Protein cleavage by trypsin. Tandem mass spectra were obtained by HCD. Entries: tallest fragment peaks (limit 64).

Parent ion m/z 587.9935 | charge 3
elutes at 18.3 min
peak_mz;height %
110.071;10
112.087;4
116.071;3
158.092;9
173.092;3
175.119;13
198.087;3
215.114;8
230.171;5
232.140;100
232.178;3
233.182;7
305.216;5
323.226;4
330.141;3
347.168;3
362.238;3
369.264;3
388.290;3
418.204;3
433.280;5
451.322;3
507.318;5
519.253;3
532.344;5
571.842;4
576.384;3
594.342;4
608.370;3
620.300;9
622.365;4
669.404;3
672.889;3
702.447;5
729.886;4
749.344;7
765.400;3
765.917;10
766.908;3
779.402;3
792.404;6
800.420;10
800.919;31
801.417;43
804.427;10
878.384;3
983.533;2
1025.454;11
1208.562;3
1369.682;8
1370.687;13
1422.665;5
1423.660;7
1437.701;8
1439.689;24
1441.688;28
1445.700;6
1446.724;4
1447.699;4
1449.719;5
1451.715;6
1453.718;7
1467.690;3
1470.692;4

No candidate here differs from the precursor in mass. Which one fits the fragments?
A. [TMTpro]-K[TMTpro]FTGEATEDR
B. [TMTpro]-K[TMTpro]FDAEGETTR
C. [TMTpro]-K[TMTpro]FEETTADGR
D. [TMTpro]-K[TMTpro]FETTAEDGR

The peptide is [TMTpro]-K[TMTpro]FEETTADGR (C).

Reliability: very high
Matched peaks: 112.09 is imm. R-NH3; 158.09 is y1-NH3; 175.12 is y1; 215.11 is y2-NH3; 232.14 is y2; 305.22 is tag ion; 330.14 is y3-NH3; 347.17 is y3; 369.26 is b1^2+; 418.20 is y4; 507.32 is b3^2+; 519.25 is y5; 571.84 is b4^2+; 620.30 is y6; 622.37 is b5^2+; 672.89 is b6^2+; 749.34 is y7; 765.92 is b8^2+; 878.38 is y8; 1025.45 is y9